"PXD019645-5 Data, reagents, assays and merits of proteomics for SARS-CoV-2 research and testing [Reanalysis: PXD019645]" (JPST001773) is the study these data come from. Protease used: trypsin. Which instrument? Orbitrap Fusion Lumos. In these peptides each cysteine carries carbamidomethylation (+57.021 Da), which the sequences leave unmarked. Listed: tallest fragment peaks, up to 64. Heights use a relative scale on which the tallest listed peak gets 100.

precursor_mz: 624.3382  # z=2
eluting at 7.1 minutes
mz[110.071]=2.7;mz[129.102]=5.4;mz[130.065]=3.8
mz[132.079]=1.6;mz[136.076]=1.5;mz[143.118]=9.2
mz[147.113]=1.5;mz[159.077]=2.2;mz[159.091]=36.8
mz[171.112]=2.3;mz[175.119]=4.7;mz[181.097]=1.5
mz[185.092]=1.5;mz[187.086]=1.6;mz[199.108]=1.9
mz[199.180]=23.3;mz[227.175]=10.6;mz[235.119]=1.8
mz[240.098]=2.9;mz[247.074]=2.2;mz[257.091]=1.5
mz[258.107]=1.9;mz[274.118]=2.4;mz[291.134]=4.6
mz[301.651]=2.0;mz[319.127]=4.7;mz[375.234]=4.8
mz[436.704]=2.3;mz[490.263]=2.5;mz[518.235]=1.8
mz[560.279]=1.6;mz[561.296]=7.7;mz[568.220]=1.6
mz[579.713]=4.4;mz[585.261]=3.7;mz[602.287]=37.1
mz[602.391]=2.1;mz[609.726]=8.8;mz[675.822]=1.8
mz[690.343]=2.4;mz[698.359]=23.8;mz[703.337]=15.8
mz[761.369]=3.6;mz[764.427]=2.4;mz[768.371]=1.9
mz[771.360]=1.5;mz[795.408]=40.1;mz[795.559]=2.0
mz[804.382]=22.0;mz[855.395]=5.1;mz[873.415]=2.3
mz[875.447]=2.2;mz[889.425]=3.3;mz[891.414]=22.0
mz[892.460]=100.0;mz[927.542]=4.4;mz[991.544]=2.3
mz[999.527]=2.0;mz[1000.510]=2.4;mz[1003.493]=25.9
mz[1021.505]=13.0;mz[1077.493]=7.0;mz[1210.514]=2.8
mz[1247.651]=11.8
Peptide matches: {"LIEPPHADSLR": "99%"}
Molecular formula: C55H90N16O17; Calculated monoisotopic mass: 1246.6670 Da; Precursor mass error: -4.1 ppm; Share of listed intensity explained: 49%; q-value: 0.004; Neutral mass: 1246.662 Da; Order taken from the database: S9-L10
Fragment matches:
mz[110.071]=2.7 immonium H;mz[129.102]=5.4 n/a;mz[130.065]=3.8 n/a
mz[132.079]=1.6 n/a;mz[136.076]=1.5 n/a;mz[143.118]=9.2 n/a
mz[147.113]=1.5 n/a;mz[159.077]=2.2 n/a;mz[159.091]=36.8 n/a
mz[171.112]=2.3 n/a;mz[175.119]=4.7 y1;mz[181.097]=1.5 n/a
mz[185.092]=1.5 n/a;mz[187.086]=1.6 n/a;mz[199.108]=1.9 n/a
mz[199.180]=23.3 a2;mz[227.175]=10.6 b2;mz[235.119]=1.8 int(PH)
mz[240.098]=2.9 n/a;mz[247.074]=2.2 n/a;mz[257.091]=1.5 n/a
mz[258.107]=1.9 n/a;mz[274.118]=2.4 n/a;mz[291.134]=4.6 n/a
mz[301.651]=2.0 n/a;mz[319.127]=4.7 n/a;mz[375.234]=4.8 y3
mz[436.704]=2.3 n/a;mz[490.263]=2.5 y4;mz[518.235]=1.8 int(PPHAD)
mz[560.279]=1.6 n/a;mz[561.296]=7.7 y5;mz[568.220]=1.6 n/a
mz[579.713]=4.4 n/a;mz[585.261]=3.7 n/a;mz[602.287]=37.1 n/a
mz[602.391]=2.1 n/a;mz[609.726]=8.8 n/a;mz[675.822]=1.8 n/a
mz[690.343]=2.4 n/a;mz[698.359]=23.8 y6;mz[703.337]=15.8 n/a
mz[761.369]=3.6 n/a;mz[764.427]=2.4 n/a;mz[768.371]=1.9 n/a
mz[771.360]=1.5 n/a;mz[795.408]=40.1 y7;mz[795.559]=2.0 n/a
mz[804.382]=22.0 n/a;mz[855.395]=5.1 n/a;mz[873.415]=2.3 n/a
mz[875.447]=2.2 y8-NH3;mz[889.425]=3.3 n/a;mz[891.414]=22.0 n/a
mz[892.460]=100.0 y8;mz[927.542]=4.4 n/a;mz[991.544]=2.3 n/a
mz[999.527]=2.0 n/a;mz[1000.510]=2.4 n/a;mz[1003.493]=25.9 y9-H2O
mz[1021.505]=13.0 y9;mz[1077.493]=7.0 n/a;mz[1210.514]=2.8 n/a
mz[1247.651]=11.8 n/a